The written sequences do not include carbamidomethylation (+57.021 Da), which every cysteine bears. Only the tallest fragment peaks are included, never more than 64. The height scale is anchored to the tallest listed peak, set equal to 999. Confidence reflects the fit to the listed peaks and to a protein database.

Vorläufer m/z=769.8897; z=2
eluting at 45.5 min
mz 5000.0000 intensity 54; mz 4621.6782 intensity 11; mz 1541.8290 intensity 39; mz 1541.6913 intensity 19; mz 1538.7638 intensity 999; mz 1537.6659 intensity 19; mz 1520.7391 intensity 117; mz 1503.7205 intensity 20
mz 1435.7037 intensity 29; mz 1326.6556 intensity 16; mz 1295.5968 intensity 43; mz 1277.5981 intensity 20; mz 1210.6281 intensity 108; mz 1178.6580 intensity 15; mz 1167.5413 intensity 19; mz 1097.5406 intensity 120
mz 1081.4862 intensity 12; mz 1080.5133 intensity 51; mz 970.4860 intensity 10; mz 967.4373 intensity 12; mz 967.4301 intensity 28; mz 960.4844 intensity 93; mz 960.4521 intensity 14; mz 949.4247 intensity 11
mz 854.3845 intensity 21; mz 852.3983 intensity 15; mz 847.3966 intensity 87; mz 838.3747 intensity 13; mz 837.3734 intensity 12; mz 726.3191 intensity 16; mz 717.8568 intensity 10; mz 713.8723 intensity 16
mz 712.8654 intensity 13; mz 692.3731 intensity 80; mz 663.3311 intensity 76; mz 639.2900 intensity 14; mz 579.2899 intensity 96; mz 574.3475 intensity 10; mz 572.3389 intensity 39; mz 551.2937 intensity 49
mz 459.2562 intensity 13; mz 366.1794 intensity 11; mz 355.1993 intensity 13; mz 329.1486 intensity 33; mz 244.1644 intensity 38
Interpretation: NVDLHICDLSQPK
Assignment confidence: 0.99
PTMs: only the fixed ones
Chemical formula: C65H107N19O22S
Precursor mass error: +5.8 ppm
Explained intensity: 81%
Bond coverage: 11 of 12
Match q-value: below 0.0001
From protein: Dehydrogenase/reductase SDR family member 12 (EDS130_LOCUS38790, A0A815QNG6)
Observed mass: 1537.765 Da
Annotation:
1538.7638 → precursor
1097.5406 → y9
1210.6281 → y10
579.2899 → b5
960.4844 → y8
847.3966 → y7
692.3731 → b6
663.3311 → y11²⁺
1080.5133 → b9
551.2937 → a5
1295.5968 → b11
572.3389 → y5
244.1644 → y2
329.1486 → b3
967.4301 → b8
1277.5981 → b11-H2O
1167.5413 → b10
852.3983 → b7
639.2900 → b11-H2O²⁺
459.2562 → y4
712.8654 → y12²⁺
355.1993 → y3-NH3
366.1794 → int DLH
949.4247 → b8-H2O

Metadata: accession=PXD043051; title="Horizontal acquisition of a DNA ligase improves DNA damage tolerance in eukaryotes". Sample source (organism): Adineta vaga. Sample details: material: whole animal soluble protein extract. The peptides result from digestion with trypsin. Instrument of acquisition: timsTOF Pro.